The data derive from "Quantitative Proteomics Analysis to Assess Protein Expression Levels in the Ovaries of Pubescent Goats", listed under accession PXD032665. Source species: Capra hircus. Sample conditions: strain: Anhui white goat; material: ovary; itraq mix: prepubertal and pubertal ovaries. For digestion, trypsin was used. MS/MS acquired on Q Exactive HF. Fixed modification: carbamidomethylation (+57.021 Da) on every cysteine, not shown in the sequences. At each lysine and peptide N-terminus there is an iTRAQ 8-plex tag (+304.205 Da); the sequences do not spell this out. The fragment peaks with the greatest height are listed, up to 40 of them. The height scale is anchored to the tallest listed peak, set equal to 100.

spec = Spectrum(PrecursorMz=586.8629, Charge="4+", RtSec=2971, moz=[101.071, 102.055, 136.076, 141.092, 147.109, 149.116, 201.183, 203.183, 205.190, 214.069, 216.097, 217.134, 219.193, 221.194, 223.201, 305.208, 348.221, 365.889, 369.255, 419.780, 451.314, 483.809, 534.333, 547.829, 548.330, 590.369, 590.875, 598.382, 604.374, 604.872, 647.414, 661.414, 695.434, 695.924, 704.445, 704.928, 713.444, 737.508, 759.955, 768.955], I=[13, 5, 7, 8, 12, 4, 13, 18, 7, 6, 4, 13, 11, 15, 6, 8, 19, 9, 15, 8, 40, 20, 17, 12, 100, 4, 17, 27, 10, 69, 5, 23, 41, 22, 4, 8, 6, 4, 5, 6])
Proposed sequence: KTQELLSQLPFK
Posterior probability: 99%
Modified residues: only the fixed ones; Monoisotopic mass: 2343.4294 Da; Backbone bonds with an ion: 11 of 11; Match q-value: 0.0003; Observed mass: 2343.422 Da; Residues the ladder does not order: none
Annotated peaks:
y1	451.314
y2	598.382
y3	695.434
y3 2+	348.221
b1	737.508
b1 2+	369.255
b2 2+	419.780
b3 2+	483.809
b4 2+	548.330
b5 2+	604.872
b6 2+	661.414
b7 2+	704.928
b8 2+	768.955
b7-H2O 2+	695.924
b8-H2O 2+	759.955
internal SQ	216.097
Imm-Q	101.071
Imm-E	102.055
cleaved tag	305.208